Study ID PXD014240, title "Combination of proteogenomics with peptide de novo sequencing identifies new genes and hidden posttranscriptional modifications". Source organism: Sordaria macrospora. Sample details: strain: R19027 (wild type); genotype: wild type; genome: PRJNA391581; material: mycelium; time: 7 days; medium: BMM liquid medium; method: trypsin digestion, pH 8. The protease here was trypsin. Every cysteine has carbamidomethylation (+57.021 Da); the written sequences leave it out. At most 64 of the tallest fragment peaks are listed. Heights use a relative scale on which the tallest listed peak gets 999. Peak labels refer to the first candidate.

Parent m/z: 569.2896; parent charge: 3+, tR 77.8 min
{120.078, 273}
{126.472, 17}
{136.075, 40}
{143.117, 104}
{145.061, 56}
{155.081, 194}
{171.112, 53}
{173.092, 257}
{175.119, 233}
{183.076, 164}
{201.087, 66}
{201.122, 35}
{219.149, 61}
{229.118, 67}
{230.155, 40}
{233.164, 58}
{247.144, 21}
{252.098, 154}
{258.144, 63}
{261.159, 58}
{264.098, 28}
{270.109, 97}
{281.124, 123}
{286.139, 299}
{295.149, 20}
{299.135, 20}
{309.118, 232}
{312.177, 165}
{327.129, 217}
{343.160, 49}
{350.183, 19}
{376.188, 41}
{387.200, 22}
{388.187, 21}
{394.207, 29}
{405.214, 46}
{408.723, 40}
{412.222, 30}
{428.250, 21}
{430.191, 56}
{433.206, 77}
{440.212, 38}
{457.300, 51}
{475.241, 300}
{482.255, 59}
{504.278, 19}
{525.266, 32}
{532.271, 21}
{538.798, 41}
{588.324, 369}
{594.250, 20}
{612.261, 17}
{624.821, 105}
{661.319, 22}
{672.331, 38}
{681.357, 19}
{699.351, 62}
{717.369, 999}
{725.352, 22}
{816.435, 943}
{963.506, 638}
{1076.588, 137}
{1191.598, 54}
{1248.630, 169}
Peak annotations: y5 at 717.369 | y6 at 816.435 | y7 at 963.506 | y4 at 588.324 | y3 at 475.241 | int(LGD) at 286.139 | a2 at 173.092 | y1 at 175.119 | b4-H2O at 327.129 | y10 at 1248.630 | y2 at 312.177 | b2-H2O at 183.076 | y8 at 1076.588 | y10(2+) at 624.821 | int(GL-CO) at 143.117 | b3-H2O at 270.109 | int(GDLF) at 433.206 | int(DL) at 229.118 | b2 at 201.087 | int(SGL) at 258.144 | y5-H2O at 699.351 | int(FV-CO) at 219.149 | y7(2+) at 482.255 | int(LF-CO) at 233.164 | int(LF) at 261.159 | int(SG) at 145.061 | int(GL) at 171.112 | int(GLGD) at 343.160 | y8(2+) at 538.798 | int(DLF) at 376.188 | immonium Y at 136.075 | y6(2+) at 408.723 | b5-H2O at 440.212 | int(DL-CO) at 201.122 | b8-H2O at 725.352 | int(FV) at 247.144 | y2-NH3 at 295.149 | y5-H2O(2+) at 350.183 | y11(2+) at 681.357 | b7-H2O at 612.261
Peptide call: EASGLGDLFVELYHR (confident)
Modifications: none; Error: -0.1 ppm; Intensity explained: 80%; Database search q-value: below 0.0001; From protein: Uncharacterized protein (SMACR_02207, A0A8S8ZN32); Observed mass: 1704.847 Da; Order not fixed by the main ion series: E1-A2, S3-G4, G6-D7